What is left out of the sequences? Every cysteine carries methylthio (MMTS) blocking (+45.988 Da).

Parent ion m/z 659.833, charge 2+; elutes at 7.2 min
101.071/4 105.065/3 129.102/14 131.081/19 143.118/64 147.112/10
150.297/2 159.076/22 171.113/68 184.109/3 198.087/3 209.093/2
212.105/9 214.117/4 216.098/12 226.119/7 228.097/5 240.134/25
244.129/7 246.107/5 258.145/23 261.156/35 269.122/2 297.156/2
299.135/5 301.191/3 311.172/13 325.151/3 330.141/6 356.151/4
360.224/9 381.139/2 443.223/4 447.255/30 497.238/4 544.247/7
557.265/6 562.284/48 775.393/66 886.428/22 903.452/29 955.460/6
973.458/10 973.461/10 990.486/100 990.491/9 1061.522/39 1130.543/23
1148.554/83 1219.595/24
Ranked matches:
  VASASQNVDSVNK	99%
Modifications: none
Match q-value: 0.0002
Measured neutral mass: 1317.651 Da
Stretches of unproven order: N7-V8
Labelled peaks:
* 101.071 = imm(Q)
* 129.102 = y1-H2O
* 131.081 = int AS-CO
* 143.118 = a2
* 147.112 = y1
* 159.076 = int AS
* 171.113 = b2
* 198.087 = int SQ-H2O
* 214.117 = int NV
* 216.098 = int SQ
* 228.097 = int SAS-H2O
* 240.134 = b3-H2O
* 244.129 = y2-NH3
* 246.107 = int SAS
* 258.145 = b3
* 261.156 = y2
* 311.172 = b4-H2O
* 330.141 = int SQN
* 360.224 = y3
* 443.223 = y8-H2O++
* 447.255 = y4
* 562.284 = y5
* 775.393 = y7
* 886.428 = y8-NH3
* 903.452 = y8
* 973.458 = y9-NH3
* 990.486 = y9
* 1061.522 = y10
* 1130.543 = y11-H2O
* 1148.554 = y11
* 1219.595 = y12

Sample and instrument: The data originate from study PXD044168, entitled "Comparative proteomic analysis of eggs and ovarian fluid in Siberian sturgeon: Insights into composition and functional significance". Species: Acipenser baerii. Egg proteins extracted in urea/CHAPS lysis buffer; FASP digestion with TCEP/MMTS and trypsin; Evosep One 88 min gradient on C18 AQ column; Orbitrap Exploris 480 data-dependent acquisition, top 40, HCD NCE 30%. The peptides result from digestion with trypsin. Source instrument: Orbitrap Exploris 480.